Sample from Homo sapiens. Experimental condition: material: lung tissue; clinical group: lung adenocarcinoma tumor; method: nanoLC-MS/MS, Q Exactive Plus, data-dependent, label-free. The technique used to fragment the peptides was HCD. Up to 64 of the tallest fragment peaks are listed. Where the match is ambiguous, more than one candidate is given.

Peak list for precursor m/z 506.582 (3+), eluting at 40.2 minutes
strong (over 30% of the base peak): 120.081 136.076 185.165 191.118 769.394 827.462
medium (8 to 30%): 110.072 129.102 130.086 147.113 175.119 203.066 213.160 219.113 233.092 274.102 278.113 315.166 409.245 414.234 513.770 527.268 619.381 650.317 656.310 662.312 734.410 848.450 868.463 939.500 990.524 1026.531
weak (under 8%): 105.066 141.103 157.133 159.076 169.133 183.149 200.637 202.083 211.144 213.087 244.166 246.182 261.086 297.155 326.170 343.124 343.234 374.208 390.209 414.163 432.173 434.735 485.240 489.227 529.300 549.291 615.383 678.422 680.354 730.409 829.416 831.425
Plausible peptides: {"FASDASAVIEHTNR": "confident"}
Modified residues: none
Molecular formula: C64H100N20O23
Share of listed intensity explained: 38%
Bonds covered: 10 of 13
Protein: Glutamine--fructose-6-phosphate aminotransferase [isomerizing] 1 (GFPT1, Q06210)
Order taken from the database: F1-A2, S3-D4, T12-N13
Ion assignments: 175.12 is y1; 390.21 is y3; 527.27 is y4; 656.31 is y5; 769.39 is y6; 868.46 is y7; 434.74 is y7++; 939.50 is y8; 1026.53 is y9; 513.77 is y9++; 549.29 is y10++; 650.32 is y12++; 219.11 is b2; 191.12 is a2; 274.10 is int. ASD; 110.07 is H immonium; 120.08 is F immonium